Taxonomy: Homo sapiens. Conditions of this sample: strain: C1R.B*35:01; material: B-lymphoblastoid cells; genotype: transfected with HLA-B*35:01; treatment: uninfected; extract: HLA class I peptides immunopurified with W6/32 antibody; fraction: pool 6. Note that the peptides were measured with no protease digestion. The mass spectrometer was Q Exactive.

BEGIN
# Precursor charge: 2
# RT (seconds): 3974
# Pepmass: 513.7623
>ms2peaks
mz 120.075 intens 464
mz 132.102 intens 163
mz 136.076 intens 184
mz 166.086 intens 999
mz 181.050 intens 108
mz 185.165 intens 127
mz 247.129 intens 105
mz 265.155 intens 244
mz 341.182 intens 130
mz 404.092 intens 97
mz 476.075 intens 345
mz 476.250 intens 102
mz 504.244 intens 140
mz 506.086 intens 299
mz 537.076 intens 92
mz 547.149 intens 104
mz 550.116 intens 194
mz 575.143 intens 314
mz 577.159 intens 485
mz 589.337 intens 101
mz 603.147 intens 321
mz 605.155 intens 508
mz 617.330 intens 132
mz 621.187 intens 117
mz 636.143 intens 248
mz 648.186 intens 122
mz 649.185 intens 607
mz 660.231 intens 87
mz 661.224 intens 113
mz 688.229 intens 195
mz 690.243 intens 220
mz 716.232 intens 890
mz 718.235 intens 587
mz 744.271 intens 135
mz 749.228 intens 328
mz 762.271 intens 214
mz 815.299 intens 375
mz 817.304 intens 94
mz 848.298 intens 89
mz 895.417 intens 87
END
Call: YPSGVIYDL (fairly high, 90%)
Chemical formula: C49H71N9O15
Monoisotopic mass: 1025.5070 Da
Precursor mass error: +3.0 ppm
Explained intensity: 10%
Residues the ladder does not order: Y1-V5
Marked peaks: 132.10 -> y1, 136.08 -> immonium Y, 247.13 -> y2, 476.25 -> a5, 504.24 -> b5, 589.34 -> a6, 617.33 -> b6, 895.42 -> b8